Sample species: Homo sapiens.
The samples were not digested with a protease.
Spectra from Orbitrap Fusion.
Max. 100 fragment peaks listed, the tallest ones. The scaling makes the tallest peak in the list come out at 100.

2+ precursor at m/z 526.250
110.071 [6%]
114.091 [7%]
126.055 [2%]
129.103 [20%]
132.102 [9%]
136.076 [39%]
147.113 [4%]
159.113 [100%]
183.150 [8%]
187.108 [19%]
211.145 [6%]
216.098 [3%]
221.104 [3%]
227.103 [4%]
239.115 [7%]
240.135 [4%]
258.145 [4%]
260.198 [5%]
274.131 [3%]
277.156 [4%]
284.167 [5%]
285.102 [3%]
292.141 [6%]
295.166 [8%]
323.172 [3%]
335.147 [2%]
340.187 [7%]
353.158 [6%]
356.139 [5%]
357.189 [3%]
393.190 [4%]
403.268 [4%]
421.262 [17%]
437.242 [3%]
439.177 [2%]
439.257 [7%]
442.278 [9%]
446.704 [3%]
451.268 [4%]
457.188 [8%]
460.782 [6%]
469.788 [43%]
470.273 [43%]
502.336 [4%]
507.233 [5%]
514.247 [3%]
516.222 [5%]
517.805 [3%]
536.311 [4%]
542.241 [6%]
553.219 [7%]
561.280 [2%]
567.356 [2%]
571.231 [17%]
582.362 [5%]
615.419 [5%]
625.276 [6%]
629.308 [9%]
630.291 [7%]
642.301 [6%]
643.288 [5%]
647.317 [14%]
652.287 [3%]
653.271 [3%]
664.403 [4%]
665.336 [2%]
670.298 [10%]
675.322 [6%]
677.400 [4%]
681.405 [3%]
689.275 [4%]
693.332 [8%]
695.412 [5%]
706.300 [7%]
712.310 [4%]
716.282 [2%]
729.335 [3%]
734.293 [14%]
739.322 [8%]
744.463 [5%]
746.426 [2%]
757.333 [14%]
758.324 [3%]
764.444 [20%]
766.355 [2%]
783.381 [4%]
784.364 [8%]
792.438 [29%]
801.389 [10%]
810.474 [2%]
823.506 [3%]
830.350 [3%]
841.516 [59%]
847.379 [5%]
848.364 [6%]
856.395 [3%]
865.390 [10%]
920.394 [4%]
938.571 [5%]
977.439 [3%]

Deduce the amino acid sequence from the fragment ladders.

Converting the precursor at m/z 526.250 (2+) to neutral mass gives 1050.485 Da.

From a start of water plus a proton (19.018), the y ions read from the C-terminal end:
y1 132.102: +113.084 = L/I
y2 295.166: +163.064 = Y
y(n) 647.317: +352.151 = a gap (residues unknown)
y(n) 865.390: +218.073 = maybe A + M(+15.99), or M + S; order not shown
Going from the last y ion to the whole peptide (MH+): 186.10 = maybe S + V; order not shown

Starting from a proton (1.007), the b series reads from the N-terminus:
b2 187.108: +186.101 = maybe S + V; order not shown
b3 258.145: +71.037 = A
b5 542.241: +284.096 = maybe H + M(+15.99); order not shown
b6 643.288: +101.047 = T
b7 757.333: +114.045 = N
b8 920.394: +163.061 = Y
The gap from the last b ion to the whole peptide (MH+, less water) is 113.09, which corresponds to L/I

Between the cleavages of b 258.145 and y 647.317, by the precursor mass: 147.04 = M(+15.99)
Between the cleavages of b 542.241 and y 647.317, by the precursor mass: 137.06 = H

Together the steps give <186.101>AM(ox)HTNYL, with each open stretch written as its mass. L is written for L/I.

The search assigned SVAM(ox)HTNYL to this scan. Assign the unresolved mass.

Gap 186.101 -> SV (186.100)
Peptide mass: 1050.480 Da (calculated).

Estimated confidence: confident
Peak annotations: y1 = 132.102, y2 = 295.166, y5 = 647.317, y7 = 865.390, b2 = 187.108, b3 = 258.145, b5 = 542.241, b6 = 643.288, b7 = 757.333, b8 = 920.394, y1-H2O = 114.091, y2-H2O = 277.156, y5-H2O = 629.308, y5-NH3 = 630.291, y7-CH4SO = 801.389, y7-H2O = 847.379, y7-NH3 = 848.364, b3-H2O = 240.135, b6-H2O = 625.276, b7-CH4SO = 693.332, b7-H2O = 739.322, b8-CH4SO = 856.395, a2 = 159.113, a5 = 514.247, a7 = 729.335, int(HTN-H2O) = 335.147, int(HTN) = 353.158, int(AM(ox)H) = 356.139, int(AM(ox)HT) = 457.188, int(HTNY) = 516.222, imm. H = 110.071, imm. Y = 136.076